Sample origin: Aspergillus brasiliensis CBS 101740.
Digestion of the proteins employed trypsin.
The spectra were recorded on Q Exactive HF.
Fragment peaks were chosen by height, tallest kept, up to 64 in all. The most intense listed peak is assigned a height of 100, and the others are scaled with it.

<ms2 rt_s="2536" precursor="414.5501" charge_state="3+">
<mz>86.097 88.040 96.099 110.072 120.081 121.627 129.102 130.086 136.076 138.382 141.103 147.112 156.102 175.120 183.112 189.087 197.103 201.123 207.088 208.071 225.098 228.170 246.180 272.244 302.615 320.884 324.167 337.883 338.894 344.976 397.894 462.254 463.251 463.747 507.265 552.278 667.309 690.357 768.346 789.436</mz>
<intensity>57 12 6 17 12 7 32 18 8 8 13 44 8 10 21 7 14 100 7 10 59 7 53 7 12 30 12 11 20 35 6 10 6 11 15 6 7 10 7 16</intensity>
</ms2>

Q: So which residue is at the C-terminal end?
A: Lysine, symbol K.

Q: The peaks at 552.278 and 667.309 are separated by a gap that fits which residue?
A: The residue matching the gap of 115.031 is aspartate (D), residue mass 115.027.

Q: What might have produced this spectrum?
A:
#1 DLSHVDLTDVK: high, 99%

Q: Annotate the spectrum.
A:
m/z 86.097: imm(L/I)
m/z 88.040: a1
m/z 110.072: imm(H)
m/z 129.102: y1-H2O
m/z 130.086: y1-NH3
m/z 147.112: y1
m/z 197.103: int. SH-CO
m/z 201.123: a2
m/z 207.088: int. SH-H2O
m/z 225.098: int. SH
m/z 228.170: y2-H2O
m/z 246.180: y2
m/z 324.167: int. SHV
m/z 462.254: y4
m/z 463.747: y8++
m/z 507.265: y9++
m/z 552.278: b5
m/z 667.309: b6
m/z 690.357: y6
m/z 789.436: y7

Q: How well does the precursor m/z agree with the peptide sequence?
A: The expected m/z is 414.5506, making the error -1.2 ppm.